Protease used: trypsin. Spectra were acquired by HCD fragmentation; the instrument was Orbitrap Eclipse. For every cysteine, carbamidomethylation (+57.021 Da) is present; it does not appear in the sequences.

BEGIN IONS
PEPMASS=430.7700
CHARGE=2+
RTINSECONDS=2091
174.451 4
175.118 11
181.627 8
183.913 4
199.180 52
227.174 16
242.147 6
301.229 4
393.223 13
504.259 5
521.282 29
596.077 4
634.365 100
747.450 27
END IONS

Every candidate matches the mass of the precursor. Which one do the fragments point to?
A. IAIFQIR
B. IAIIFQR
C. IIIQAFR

C. How many b and y ions does each candidate match? 2 for A, 2 for B and 6 for C.

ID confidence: 99%
Marked peaks:
y1 175.12
a2 199.18
b2 227.17
internal IQ 242.15
y3 393.22
y4-NH3 504.26
y4 521.28
y5 634.37
y6 747.45